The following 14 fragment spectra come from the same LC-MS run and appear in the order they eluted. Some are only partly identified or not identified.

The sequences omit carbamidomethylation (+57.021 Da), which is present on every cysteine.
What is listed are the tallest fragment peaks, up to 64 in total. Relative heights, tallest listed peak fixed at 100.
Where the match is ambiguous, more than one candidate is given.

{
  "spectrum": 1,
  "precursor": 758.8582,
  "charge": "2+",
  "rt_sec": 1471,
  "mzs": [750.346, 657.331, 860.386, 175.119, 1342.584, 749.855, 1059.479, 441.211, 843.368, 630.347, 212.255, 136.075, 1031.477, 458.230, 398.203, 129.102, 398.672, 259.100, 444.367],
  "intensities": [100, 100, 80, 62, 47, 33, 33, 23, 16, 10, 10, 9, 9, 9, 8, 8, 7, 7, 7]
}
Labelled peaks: y1 +R at 175.119, y4 +PAD at 458.230, y7 +AGA at 657.331, b10 at 860.386, b13 +AGA at 1059.479, b16 +PAD at 1342.584, y4-NH3 at 441.211, b10-NH3 at 843.368, prec-H2O 2+ at 749.855, prec-NH3 2+ at 750.346
Best candidate: RGGSASATGDAGAPADR
Conf.: 0.60

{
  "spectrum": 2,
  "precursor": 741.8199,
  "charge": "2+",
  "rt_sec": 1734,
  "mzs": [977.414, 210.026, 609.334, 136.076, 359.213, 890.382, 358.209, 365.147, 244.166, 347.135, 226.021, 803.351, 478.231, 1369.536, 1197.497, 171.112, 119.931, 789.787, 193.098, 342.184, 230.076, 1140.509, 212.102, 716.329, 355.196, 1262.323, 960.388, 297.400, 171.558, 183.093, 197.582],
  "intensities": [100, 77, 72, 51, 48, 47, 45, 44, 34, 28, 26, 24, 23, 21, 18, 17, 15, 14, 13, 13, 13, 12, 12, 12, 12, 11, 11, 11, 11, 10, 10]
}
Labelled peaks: y2 +PK at 244.166, y7 at 803.351, y8 +S at 890.382, y9 +S at 977.414, y11 +GY at 1197.497, y13 +GD at 1369.536, b2 +IG at 171.112, y3-NH3 at 355.196, y9-NH3 at 960.388, int(DN) at 230.076, imm Y at 136.076
Best candidate: IGDGYSSSDDNQPK
Conf.: 0.99
Calculated mass: 1481.6270 Da | Explained intensity: 41% | Order taken from the database: G4-Y5, S8-Q12, P13-K14

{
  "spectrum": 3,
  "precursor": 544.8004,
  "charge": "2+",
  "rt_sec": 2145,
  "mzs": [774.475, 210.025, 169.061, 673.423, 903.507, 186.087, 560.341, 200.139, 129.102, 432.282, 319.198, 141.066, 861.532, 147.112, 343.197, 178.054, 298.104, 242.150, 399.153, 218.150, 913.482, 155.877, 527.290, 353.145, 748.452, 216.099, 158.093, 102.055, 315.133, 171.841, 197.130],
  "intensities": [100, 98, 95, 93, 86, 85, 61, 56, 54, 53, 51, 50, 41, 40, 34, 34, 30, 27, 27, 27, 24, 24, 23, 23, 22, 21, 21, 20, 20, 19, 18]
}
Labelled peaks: y1 +K at 147.112, y2 +A at 218.150, y3 +T at 319.198, y4 +L at 432.282, y5 +Q at 560.341, y6 +L at 673.423, y7 +T at 774.475, y8 +E at 903.507, b2 +AN at 186.087, b3 +E at 315.133, y1-H2O at 129.102, y2-H2O at 200.139, b2-NH3 at 169.061, b3-NH3 at 298.104, b4-NH3 at 399.153, a2 at 158.093, int(LQ) at 242.150, int(TLQ) at 343.197, imm E at 102.055
Best candidate: ANETLQLTAK
Conf.: 0.99
Calculated mass: 1087.5873 Da | Explained intensity: 71% | Order taken from the database: A1-N2

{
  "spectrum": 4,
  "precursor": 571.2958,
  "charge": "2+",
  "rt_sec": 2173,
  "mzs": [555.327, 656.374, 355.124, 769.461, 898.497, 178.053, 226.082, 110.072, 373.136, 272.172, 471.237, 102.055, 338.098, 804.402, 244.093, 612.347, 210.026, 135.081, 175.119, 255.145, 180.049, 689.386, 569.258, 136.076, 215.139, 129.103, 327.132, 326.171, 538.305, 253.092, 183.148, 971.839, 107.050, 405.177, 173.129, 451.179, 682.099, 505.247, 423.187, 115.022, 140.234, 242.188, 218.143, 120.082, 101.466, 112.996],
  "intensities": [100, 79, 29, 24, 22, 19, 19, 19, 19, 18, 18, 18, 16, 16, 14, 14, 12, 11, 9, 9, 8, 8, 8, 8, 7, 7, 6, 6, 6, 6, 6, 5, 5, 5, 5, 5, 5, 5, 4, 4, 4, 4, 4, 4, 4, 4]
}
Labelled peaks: y1 +R at 175.119, y2 +P at 272.172, y5 +PSV at 555.327, y6 +T at 656.374, y7 +I at 769.461, y8 +E at 898.497, b2 +EN at 244.093, b3 +E at 373.136, y2-NH3 at 255.145, y5-NH3 at 538.305, b2-H2O at 226.082, b3-H2O at 355.124, b5-H2O at 569.258, a1 at 102.055, int(IT) at 215.139
Best candidate: ENEITPSVPR
Conf.: 0.99
Calculated mass: 1140.5775 Da | Explained intensity: 61% | Order taken from the database: E1-N2, P6-V8

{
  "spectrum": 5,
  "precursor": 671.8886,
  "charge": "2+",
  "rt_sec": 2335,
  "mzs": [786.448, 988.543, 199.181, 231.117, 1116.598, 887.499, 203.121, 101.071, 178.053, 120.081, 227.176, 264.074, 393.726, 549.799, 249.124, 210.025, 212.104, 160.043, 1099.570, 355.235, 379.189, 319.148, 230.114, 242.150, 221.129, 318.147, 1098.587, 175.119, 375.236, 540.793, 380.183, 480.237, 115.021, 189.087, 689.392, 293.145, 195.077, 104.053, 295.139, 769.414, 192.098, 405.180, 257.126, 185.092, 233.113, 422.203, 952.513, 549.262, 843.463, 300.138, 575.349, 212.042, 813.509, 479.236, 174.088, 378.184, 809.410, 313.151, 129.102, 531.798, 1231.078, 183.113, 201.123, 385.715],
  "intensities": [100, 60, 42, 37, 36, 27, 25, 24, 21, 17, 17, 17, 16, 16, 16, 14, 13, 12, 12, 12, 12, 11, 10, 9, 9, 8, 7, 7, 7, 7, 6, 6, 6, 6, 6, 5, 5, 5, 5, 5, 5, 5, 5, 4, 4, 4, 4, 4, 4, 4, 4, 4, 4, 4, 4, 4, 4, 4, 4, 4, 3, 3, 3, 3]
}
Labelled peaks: y1 +R at 175.119, y3 +TV at 375.236, y5 +SI at 575.349, y6 +N at 689.392, y7 +P at 786.448, y7 2+ at 393.726, y8 +T at 887.499, y9 +T at 988.543, y10 +Q at 1116.598, b2 +II at 227.176, b3 +Q at 355.235, y7-NH3 at 769.414, y10-H2O at 1098.587, y10-NH3 at 1099.570, y10-H2O 2+ at 549.799, a2 at 199.181, int(SI-H2O) at 183.113, int(SI) at 201.123, int(PN) at 212.104, int(QT) at 230.114, int(IQ) at 242.150, int(TPN-H2O) at 295.139, int(TPN) at 313.151, imm Q at 101.071
Best candidate: IIQTTPNSITVR
Conf.: 0.99
Calculated mass: 1341.7616 Da | Explained intensity: 58% | Order taken from the database: S8-I9, T10-V11

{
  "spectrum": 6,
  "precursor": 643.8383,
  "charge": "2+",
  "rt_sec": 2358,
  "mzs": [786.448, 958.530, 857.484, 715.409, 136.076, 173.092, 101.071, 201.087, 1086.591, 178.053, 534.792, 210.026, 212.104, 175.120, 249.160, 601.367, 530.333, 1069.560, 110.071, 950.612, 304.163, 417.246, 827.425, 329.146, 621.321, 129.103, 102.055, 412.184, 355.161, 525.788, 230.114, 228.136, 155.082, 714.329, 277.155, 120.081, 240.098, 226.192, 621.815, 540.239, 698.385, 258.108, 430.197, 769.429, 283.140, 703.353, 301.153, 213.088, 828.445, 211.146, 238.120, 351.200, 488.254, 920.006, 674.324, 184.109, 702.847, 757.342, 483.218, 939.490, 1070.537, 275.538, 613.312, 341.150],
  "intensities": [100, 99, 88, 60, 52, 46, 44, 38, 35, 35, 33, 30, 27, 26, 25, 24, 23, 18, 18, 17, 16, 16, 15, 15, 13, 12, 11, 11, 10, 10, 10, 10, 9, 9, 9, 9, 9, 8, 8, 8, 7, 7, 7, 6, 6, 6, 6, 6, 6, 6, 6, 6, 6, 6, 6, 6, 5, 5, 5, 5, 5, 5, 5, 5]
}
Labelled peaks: y1 +R at 175.120, y2 +E at 304.163, y3 +L at 417.246, y4 +L at 530.333, y5 +A at 601.367, y6 +N at 715.409, y7 +A at 786.448, y8 +A at 857.484, y9 +T at 958.530, y10 +Q at 1086.591, b2 +AE at 201.087, b3 +Q at 329.146, b4 +T at 430.197, b8 at 757.342, y6-NH3 at 698.385, y10-NH3 at 1069.560, y10-H2O 2+ at 534.792, b4-H2O at 412.184, b5-H2O at 483.218, a2 at 173.092, a3 at 301.153, int(QT-H2O) at 212.104, int(QT) at 230.114, int(EQ-H2O) at 240.098, int(EQ) at 258.108, imm Q at 101.071, imm E at 102.055
Best candidate: AEQTAANALLER
Conf.: 0.99
Calculated mass: 1285.6626 Da | Explained intensity: 66% | Order taken from the database: A1-E2

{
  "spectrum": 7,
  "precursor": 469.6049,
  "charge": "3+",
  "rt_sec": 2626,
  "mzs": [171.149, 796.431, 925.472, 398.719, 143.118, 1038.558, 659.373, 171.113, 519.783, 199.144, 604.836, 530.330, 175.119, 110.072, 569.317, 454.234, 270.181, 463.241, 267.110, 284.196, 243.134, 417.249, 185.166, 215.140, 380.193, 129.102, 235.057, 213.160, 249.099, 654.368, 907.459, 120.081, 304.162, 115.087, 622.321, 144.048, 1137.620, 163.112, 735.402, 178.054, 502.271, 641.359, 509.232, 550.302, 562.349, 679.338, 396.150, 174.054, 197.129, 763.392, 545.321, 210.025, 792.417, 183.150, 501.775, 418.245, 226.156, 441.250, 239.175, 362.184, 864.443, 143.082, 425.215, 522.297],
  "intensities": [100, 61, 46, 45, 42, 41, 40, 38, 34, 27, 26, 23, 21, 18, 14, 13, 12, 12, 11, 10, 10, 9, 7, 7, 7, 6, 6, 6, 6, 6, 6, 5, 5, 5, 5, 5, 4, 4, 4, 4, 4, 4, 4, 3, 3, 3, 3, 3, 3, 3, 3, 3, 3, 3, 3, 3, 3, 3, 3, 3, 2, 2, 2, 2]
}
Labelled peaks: y1 +R at 175.119, y2 +E at 304.162, y3 +I at 417.249, y4 +L at 530.330, y5 +E at 659.373, y6 +H at 796.431, y6 2+ at 398.719, y7 +E at 925.472, y7 2+ at 463.241, y8 +L at 1038.558, y8 2+ at 519.783, y9 +V at 1137.620, y9 2+ at 569.317, y10 2+ +A at 604.836, y11 2+ +V at 654.368, b2 +VV at 199.144, b3 +A at 270.181, y5-H2O at 641.359, y7-H2O at 907.459, y7-H2O 2+ at 454.234, a2 at 171.149, int(VA-CO) at 143.118, int(VA) at 171.113, int(VL-CO) at 185.166, int(VL) at 213.160, int(LE-CO) at 215.140, int(LE) at 243.134, int(EH-H2O) at 249.099, int(EH) at 267.110, int(AVL) at 284.196, int(LEH-H2O) at 362.184, int(LEH) at 380.193, int(EHE) at 396.150, int(LEHE) at 509.232, imm H at 110.072
Best candidate: VVAVLEHELIER
Conf.: 0.99
Calculated mass: 1405.7929 Da | Explained intensity: 87% | Order taken from the database: none

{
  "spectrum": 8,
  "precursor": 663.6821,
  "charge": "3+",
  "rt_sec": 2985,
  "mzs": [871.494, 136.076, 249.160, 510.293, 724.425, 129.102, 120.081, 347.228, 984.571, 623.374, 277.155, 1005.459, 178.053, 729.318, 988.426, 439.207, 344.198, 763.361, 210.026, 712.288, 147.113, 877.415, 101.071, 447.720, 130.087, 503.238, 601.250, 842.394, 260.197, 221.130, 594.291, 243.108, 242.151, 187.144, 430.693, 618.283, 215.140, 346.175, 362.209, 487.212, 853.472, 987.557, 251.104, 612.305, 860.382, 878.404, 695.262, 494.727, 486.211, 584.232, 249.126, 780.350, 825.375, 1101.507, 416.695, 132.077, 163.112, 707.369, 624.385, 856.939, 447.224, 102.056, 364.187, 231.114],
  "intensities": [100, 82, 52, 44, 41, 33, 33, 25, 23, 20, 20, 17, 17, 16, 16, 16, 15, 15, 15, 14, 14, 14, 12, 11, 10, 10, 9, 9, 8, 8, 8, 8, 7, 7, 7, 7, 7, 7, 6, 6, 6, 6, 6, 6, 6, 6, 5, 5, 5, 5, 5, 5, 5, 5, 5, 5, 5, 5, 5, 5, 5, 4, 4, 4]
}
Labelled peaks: y1 +K at 147.113, y2 +I at 260.197, y3 +S at 347.228, y4 +Y at 510.293, y5 +I at 623.374, y6 +T at 724.425, y7 +F at 871.494, y8 +I at 984.571, y14 2+ at 856.939, b2 +YL at 277.155, b6 at 763.361, b7 +N at 877.415, b7 2+ at 439.207, b8 +Q at 1005.459, b8 2+ at 503.238, y1-H2O at 129.102, y1-NH3 at 130.087, y7-H2O at 853.472, b7-NH3 at 860.382, b7-NH3 2+ at 430.693, b8-NH3 at 988.426, b8-NH3 2+ at 494.727, b9-NH3 at 1101.507, a2 at 249.160, int(TI-CO) at 187.144, int(TI) at 215.140, int(FT-CO) at 221.130, int(FT-H2O) at 231.114, int(QI) at 242.151, int(NQ) at 243.108, int(FT) at 249.126, int(YS) at 251.104, int(IFT-H2O) at 344.198, int(IYS-H2O) at 346.175, int(IFT) at 362.209, int(IYS) at 364.187, int(KDNE) at 487.212, imm Q at 101.071, imm E at 102.056, imm F at 120.081, imm Y at 136.076
Best candidate: YLKDNENQIFTIYSIK
Conf.: 0.99
Calculated mass: 1988.0255 Da | Explained intensity: 81% | Order taken from the database: Y1-L2, K3-E6

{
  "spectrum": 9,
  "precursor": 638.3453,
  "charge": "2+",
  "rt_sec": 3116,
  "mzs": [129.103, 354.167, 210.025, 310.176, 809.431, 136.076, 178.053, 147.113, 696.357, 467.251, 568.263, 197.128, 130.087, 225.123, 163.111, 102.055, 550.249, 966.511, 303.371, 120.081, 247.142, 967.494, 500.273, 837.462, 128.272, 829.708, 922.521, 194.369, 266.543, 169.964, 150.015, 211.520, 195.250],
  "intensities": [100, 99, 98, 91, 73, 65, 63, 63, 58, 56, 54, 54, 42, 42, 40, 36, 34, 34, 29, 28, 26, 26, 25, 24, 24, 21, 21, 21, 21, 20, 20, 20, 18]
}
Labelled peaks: y1 +K at 147.113, y2 +Y at 310.176, y4 +EE at 568.263, y5 +K at 696.357, y6 +L at 809.431, y7 +L at 922.521, b2 +[-17.0265]-QL at 225.123, b3 +E at 354.167, b4 +L at 467.251, b7 +LKE at 837.462, b8 +E at 966.511, y1-H2O at 129.103, y1-NH3 at 130.087, y4-H2O at 550.249, a2 at 197.128, int(LKEE) at 500.273, imm E at 102.055, imm Y at 136.076
Best candidate: [-17.0265]-QLELLKEEYK
Conf.: 0.99
Calculated mass: 1274.6758 Da | Explained intensity: 67% | Order taken from the database: Q1-L2

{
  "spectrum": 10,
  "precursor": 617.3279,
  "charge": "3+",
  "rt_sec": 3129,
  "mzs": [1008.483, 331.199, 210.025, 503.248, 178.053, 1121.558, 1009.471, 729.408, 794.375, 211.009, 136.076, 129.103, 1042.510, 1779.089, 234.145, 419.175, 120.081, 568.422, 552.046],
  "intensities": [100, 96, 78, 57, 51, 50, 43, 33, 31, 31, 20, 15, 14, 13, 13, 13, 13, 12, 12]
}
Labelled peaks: y2 +SK at 234.145, y3 +P at 331.199, y5 +GD at 503.248, y7 +LL at 729.408, b6 at 794.375, b8 +VD at 1008.483, b9 +L at 1121.558, y1-H2O at 129.103, imm F at 120.081, imm Y at 136.076
Best candidate: YFRPTEVDLLLGDPSK
Conf.: 0.90
Calculated mass: 1848.9622 Da | Explained intensity: 62% | Order taken from the database: Y1-E6, V7-D8, G12-D13, S15-K16

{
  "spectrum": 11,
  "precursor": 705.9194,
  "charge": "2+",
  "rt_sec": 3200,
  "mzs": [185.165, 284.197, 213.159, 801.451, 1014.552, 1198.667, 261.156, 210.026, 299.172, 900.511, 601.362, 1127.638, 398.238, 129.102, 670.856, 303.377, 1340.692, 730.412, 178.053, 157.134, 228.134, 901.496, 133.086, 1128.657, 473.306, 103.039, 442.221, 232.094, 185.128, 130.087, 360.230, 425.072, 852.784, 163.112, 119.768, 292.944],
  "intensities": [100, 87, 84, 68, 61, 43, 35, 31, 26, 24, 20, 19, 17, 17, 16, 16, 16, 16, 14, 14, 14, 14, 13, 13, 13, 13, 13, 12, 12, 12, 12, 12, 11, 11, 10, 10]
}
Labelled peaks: y2 +NK at 261.156, y3 +V at 360.230, y4 +L at 473.306, y5 +Q at 601.362, y6 +E at 730.412, y7 +A at 801.451, y8 +V at 900.511, y9 +N at 1014.552, y10 +L at 1127.638, y11 +A at 1198.667, b2 +VI at 213.159, b3 +A at 284.197, y1-H2O at 129.102, y1-NH3 at 130.087, a2 at 185.165, int(IA-CO) at 157.134, int(IA) at 185.128, int(LN) at 228.134, int(ALN) at 299.172, int(ALNV) at 398.238
Best candidate: VIALNVAEQLVNK
Conf.: 0.75
Next best: VIAINVAEQLVNK (confidence 0.25)
Leucine and isoleucine cannot be told apart here.

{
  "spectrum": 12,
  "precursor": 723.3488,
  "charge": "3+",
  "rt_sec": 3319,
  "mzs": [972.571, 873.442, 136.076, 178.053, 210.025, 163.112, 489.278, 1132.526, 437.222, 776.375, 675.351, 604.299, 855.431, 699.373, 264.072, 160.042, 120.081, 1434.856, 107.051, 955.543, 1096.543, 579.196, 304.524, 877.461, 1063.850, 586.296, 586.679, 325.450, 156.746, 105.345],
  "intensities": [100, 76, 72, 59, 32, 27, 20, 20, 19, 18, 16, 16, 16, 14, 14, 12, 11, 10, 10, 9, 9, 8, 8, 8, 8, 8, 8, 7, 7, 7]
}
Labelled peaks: y5 at 489.278, y6 +D at 604.299, y7 +A at 675.351, y8 +T at 776.375, y9 +P at 873.442, y9 2+ at 437.222, b6 at 699.373, b10 at 1132.526, y6-H2O at 586.296, y9-H2O at 855.431, imm F at 120.081, imm Y at 136.076
Best candidate: LPELM[+15.9949]VFGNDYPTADGTGVR
Conf.: 0.90
Calculated mass: 2167.0256 Da | Explained intensity: 47% | Order taken from the database: L1-V6, F7-D10, G16-R20

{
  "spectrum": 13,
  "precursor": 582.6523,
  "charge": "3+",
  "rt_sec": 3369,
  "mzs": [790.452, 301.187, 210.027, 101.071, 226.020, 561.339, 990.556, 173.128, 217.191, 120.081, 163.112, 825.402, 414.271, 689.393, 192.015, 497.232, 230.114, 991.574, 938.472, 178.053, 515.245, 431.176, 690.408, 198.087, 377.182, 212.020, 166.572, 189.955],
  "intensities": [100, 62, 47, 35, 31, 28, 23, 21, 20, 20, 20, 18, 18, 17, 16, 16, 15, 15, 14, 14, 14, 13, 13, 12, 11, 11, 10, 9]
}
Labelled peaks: y3 +GPK at 301.187, y4 +I at 414.271, y5 +F at 561.339, y6 +Q at 689.393, y7 +T at 790.452, y9 +SI at 990.556, b5 at 515.245, b5-H2O at 497.232, b8-H2O at 825.402, a2 at 173.128, int(TQ) at 230.114, int(TQF) at 377.182, imm Q at 101.071, imm F at 120.081
Best candidate: LSQEGLQSITQFIGPK
Conf.: 0.90
Calculated mass: 1744.9359 Da | Explained intensity: 62% | Order taken from the database: L1-G5, L6-Q7, S8-I9, G14-K16

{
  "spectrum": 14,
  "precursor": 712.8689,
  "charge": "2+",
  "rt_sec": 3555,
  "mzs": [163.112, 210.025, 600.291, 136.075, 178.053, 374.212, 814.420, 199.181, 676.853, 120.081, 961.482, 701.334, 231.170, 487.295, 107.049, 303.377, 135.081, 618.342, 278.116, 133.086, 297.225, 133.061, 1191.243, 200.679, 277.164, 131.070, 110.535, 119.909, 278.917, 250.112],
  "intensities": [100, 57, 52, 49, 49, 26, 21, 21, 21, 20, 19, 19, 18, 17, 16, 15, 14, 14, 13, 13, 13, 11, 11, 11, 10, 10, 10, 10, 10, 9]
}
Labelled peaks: y2 +VI at 231.170, b3 +LIM[+15.9949] at 374.212, b4 +L at 487.295, b5 +M at 618.342, a2 at 199.181, imm Y at 136.075
Best candidate: LIM[+15.9949]LMNANYNVI
Conf.: 0.90
Calculated mass: 1423.7203 Da | Explained intensity: 21% | Order taken from the database: L1-M3, N6-N10, V11-I12

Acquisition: Cleavage enzyme: trypsin. Spectra from Q Exactive, fragmentation method HCD.